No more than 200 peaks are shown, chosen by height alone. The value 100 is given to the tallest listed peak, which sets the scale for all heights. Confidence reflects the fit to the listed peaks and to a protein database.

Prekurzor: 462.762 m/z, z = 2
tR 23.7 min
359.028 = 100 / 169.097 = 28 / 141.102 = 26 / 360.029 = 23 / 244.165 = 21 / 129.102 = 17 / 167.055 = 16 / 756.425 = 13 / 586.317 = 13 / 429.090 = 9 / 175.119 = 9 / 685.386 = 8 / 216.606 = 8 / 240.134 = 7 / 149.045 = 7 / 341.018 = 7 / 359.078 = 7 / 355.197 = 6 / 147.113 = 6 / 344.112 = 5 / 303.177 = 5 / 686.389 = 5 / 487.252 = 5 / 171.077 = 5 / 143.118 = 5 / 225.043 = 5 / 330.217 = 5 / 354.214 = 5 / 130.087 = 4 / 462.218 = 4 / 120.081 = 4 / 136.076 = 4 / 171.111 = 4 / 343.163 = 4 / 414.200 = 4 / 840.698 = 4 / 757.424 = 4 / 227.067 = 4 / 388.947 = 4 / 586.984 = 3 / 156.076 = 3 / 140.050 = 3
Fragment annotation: y(1) +K at 147.113, y(2) +P at 244.165, y(4) +DQ at 487.252, y(5) +V at 586.317, y(6) +V at 685.386, y(7) +A at 756.425, b(2) +AP at 169.097, b(3) +A at 240.134, y(1)-H2O at 129.102, y(1)-NH3 at 130.087, y(3)-H2O at 354.214, y(3)-NH3 at 355.197, a(2) at 141.102, internal VDQ at 343.163, y(6) iso1 at 686.389, y(7) iso1 at 757.424
Likeliest peptide: APAVVDQPK
Est. probability: 0.99
Alternative assignments: none
Elemental formula: C41H69N11O13 | Calculated monoisotopic mass: 923.5076 Da | Intensity explained: 40% | Peptide ends: one end was not made by the enzyme

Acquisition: The digestion used trypsin. The experiment used Q Exactive HF as its mass spectrometer.